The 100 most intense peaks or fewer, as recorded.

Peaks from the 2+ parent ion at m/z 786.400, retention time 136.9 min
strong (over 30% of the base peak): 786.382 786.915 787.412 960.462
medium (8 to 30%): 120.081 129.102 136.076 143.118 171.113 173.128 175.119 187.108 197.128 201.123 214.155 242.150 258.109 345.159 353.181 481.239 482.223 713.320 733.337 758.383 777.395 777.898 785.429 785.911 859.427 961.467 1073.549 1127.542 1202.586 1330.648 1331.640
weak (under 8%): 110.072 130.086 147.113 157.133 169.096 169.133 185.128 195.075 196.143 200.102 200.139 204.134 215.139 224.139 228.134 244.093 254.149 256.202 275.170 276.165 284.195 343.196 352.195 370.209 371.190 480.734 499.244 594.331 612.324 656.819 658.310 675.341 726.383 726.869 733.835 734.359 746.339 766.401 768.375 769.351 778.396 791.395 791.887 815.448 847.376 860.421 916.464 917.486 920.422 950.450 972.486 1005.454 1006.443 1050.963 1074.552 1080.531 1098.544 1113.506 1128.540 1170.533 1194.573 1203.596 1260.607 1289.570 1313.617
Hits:
- QLQELPEEELTSR (0.99)
PTMs: none; Chemical formula: C66H110N18O26; Intensity explained: 34%; Bond coverage: 6 of 12
Peak labels:
175.119 → y1
734.359 → y6
960.462 → y8
480.734 → y8²⁺
1073.549 → y9
1202.586 → y10
1330.648 → y11
242.150 → b2
370.209 → b3
1313.617 → y11-NH3
656.819 → y11-H2O²⁺
224.139 → b2-H2O
352.195 → b3-H2O
353.181 → b3-NH3
481.239 → b4-H2O
482.223 → b4-NH3
594.331 → b5-H2O
950.450 → b8-NH3
214.155 → a2
777.395 → precursor-H2O²⁺
371.190 → int LQE
777.898 → precursor-H2O²⁺+i
778.396 → precursor-H2O²⁺+2i
961.467 → y8+i
1074.552 → y9+i
1203.596 → y10+i
1331.640 → y11+i

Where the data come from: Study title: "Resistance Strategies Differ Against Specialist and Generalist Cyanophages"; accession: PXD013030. Sample details: organism: Synechococcus; treatment: cyanophage infection. Enzymatic digestion was performed using trypsin. The spectra come from Q Exactive, and fragmentation was by HCD.